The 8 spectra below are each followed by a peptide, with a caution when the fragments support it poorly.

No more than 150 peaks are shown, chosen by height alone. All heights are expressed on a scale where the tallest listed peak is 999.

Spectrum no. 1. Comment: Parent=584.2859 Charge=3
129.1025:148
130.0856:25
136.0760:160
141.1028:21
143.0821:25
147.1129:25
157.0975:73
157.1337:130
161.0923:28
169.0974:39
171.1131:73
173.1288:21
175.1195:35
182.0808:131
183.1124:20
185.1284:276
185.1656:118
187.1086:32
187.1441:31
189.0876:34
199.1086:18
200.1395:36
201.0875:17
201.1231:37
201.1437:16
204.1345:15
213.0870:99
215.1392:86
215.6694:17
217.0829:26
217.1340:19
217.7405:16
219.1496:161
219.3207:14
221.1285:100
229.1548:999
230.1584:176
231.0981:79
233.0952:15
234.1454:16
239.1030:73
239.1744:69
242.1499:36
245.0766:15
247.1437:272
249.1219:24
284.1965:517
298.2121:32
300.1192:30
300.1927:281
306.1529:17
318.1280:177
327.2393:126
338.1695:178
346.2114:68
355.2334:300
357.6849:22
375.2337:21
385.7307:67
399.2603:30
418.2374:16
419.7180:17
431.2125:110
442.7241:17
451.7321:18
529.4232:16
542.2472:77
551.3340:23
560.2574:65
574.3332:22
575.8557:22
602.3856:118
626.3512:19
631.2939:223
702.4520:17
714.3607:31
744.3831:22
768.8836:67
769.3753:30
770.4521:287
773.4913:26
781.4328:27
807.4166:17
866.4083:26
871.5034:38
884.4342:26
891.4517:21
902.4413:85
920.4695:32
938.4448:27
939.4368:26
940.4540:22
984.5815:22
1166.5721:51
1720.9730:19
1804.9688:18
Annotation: no assignments
Peptide matches: no reliable match
Neutral mass: 1749.836 Da

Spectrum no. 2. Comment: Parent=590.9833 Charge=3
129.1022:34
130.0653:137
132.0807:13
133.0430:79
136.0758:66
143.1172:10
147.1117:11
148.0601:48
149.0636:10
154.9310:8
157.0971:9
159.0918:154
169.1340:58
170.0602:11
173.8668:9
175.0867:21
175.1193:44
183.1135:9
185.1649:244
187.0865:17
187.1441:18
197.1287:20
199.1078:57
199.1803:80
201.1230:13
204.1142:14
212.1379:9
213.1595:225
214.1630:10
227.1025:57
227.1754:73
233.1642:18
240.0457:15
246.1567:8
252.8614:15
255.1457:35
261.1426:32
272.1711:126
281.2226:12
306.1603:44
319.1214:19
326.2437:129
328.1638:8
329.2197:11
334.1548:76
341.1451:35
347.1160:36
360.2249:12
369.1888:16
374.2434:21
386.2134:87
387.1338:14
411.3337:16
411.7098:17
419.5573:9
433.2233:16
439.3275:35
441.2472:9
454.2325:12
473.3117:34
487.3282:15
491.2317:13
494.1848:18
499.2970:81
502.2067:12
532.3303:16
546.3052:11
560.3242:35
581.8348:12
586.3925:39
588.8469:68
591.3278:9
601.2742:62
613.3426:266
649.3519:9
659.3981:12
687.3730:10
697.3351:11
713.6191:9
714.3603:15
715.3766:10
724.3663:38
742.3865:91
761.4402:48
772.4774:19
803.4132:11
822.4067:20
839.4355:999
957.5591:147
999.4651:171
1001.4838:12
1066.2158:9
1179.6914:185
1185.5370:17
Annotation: no assignments
Peptide matches: no peptide assigned
Neutral mass: 1769.928 Da

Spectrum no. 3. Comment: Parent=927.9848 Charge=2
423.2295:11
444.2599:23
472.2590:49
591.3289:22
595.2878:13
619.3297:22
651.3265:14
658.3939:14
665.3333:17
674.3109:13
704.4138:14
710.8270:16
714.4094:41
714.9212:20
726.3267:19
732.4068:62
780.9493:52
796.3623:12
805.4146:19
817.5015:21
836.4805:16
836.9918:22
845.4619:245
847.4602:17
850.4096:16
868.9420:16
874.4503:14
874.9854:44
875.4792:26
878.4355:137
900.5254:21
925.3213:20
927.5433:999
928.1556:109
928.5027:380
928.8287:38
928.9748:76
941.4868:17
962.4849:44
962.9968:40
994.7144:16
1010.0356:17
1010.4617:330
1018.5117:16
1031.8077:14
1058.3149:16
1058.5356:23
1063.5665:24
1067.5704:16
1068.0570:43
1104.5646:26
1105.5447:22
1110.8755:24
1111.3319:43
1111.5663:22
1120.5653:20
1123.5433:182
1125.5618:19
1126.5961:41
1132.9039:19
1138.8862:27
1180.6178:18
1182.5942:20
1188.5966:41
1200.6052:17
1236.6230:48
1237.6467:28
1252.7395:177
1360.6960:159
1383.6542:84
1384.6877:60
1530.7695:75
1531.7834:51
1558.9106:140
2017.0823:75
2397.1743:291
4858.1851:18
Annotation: no assignments
Peptide matches: unassigned
Neutral mass: 1853.955 Da

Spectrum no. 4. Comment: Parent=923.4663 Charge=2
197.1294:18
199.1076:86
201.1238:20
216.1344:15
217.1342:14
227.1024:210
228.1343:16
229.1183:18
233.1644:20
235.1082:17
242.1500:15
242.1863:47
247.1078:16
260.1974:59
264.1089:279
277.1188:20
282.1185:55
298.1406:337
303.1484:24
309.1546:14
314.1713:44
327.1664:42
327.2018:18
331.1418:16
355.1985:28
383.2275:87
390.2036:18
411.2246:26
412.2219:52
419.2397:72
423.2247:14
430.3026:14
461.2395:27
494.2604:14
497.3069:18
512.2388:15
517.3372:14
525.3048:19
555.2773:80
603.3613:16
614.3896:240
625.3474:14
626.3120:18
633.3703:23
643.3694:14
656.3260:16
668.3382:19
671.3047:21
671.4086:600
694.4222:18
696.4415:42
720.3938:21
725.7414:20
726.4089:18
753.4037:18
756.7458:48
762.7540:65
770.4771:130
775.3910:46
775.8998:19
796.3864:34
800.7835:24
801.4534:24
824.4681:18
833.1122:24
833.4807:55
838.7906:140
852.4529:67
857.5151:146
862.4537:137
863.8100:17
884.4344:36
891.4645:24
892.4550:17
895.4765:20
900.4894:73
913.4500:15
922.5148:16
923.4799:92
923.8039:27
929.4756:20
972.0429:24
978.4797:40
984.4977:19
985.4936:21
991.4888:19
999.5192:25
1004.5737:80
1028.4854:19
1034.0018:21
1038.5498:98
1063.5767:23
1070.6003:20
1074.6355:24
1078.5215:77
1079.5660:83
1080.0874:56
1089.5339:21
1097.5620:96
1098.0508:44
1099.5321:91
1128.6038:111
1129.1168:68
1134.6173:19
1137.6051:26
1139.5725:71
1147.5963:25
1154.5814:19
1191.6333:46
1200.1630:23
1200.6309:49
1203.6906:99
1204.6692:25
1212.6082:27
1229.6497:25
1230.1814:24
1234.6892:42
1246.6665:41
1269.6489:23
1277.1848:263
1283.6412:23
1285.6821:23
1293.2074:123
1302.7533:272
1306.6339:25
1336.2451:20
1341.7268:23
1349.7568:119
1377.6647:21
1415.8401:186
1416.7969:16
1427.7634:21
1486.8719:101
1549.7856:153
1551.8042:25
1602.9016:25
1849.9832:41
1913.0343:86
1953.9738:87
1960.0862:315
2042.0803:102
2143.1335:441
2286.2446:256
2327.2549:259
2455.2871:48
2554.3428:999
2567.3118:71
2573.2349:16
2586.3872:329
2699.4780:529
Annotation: no assignments
Peptide matches: no confident match
Neutral mass: 1844.918 Da

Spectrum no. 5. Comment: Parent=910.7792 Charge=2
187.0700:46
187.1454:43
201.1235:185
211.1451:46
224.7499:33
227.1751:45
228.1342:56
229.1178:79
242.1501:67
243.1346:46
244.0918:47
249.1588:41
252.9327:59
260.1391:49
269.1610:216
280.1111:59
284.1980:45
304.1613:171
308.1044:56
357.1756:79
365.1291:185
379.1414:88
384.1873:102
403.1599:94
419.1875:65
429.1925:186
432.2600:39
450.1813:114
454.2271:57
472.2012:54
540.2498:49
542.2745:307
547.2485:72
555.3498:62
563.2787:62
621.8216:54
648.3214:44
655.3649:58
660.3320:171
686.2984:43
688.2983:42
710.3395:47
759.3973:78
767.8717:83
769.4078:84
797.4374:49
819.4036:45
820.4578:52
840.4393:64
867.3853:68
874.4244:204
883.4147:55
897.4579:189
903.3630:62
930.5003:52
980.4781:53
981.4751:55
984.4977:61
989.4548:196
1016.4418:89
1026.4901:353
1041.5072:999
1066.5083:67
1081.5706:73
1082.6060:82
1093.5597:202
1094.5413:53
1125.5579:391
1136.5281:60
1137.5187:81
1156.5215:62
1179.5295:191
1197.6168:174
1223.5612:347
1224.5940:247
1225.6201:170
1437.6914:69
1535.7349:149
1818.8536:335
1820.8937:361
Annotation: no assignments
Peptide matches: not identified
Neutral mass: 1819.544 Da

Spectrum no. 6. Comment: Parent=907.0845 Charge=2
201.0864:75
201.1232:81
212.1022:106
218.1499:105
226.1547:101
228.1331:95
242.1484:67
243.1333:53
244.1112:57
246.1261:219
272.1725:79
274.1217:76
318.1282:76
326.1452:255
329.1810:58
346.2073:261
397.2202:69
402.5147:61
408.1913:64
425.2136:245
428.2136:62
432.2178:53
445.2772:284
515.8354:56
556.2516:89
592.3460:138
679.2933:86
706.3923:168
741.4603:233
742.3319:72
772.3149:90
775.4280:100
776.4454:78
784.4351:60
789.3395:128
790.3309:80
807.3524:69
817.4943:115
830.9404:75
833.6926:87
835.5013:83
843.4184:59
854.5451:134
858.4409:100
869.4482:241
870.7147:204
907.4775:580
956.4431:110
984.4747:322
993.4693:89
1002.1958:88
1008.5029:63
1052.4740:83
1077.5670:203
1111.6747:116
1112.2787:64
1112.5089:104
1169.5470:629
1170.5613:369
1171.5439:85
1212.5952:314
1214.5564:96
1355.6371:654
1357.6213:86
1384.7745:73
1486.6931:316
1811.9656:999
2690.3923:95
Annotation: no assignments
Peptide matches: unknown
Neutral mass: 1812.154 Da

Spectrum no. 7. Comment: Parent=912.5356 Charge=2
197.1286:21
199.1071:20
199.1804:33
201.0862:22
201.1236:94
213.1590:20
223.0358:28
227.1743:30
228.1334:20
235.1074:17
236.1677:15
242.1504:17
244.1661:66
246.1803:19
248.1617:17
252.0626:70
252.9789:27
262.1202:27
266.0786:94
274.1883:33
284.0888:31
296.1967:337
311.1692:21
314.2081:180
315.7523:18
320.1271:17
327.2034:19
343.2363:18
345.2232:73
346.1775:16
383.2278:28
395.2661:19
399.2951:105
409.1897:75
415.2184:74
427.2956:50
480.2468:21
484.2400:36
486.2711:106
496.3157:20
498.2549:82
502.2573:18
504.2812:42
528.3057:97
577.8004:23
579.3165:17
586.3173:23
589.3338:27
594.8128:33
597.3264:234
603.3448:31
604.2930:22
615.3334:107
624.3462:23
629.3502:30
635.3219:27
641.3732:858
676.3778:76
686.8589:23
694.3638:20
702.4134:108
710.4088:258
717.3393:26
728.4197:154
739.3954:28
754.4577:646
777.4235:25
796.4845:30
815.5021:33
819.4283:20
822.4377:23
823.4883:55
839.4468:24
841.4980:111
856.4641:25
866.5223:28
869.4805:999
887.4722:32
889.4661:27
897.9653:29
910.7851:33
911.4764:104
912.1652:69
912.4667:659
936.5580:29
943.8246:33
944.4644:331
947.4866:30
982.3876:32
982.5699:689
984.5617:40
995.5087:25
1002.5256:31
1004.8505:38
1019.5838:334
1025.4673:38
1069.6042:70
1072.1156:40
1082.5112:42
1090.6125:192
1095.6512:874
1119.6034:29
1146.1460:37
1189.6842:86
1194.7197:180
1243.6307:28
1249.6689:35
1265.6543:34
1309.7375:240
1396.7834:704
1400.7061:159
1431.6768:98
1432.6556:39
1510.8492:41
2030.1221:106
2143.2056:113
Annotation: 199.1804 [int(LI-CO)] | 201.1236 [b(2)] | 213.1590 [int(VL)] | 227.1743 [int(LI)] | 274.1883 [y(2)] | 296.1967 [b(3)-H2O] | 314.2081 [b(3)] | 345.2232 [y(3)] | 399.2951 [a(4)] | 415.2184 [int(ISDV)] | 427.2956 [b(4)] | 496.3157 [b(5)-H2O] | 624.3462 [y(6)-NH3] | 629.3502 [b(6)] | 641.3732 [y(6)] | 710.4088 [b(7)-H2O] | 728.4197 [b(7)] | 754.4577 [y(7)] | 823.4883 [b(8)-H2O] | 841.4980 [b(8)] | 869.4805 [y(8)] | 982.5699 [y(9)] | 1069.6042 [b(10)] | 1095.6512 [y(10)] | 1194.7197 [y(11)] | 1309.7375 [y(12)] | 1396.7834 [y(13)]
Peptide matches:
- LSLISDVLLDLPAQAVR via the M+1 peak (confidence 90%)
Explained intensity: 57% | Neutral mass: 1823.057 Da (M+1 peak) | Order not fixed by the main ion series: L1-S2, P12-Q14, V16-R17

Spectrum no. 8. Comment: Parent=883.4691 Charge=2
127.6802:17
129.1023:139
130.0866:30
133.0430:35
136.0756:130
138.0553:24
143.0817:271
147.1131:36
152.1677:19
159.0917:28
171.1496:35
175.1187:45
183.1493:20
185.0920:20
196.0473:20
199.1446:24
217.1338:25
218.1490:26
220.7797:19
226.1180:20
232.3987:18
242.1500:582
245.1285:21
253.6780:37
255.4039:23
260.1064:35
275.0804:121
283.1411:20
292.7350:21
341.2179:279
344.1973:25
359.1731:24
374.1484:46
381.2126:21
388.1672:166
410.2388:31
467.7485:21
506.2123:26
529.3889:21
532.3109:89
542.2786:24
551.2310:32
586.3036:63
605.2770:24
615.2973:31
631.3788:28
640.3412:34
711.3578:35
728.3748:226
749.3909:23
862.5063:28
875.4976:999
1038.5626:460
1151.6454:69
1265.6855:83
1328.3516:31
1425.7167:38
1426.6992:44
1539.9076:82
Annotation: no assignments
Peptide matches: unidentified
Neutral mass: 1764.924 Da

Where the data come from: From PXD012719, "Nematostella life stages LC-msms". The specimen is from Nematostella vectensis. The digestion used trypsin. Instrument for these spectra: Q Exactive. The software merged each recognised isotope cluster into one peak at charge 1.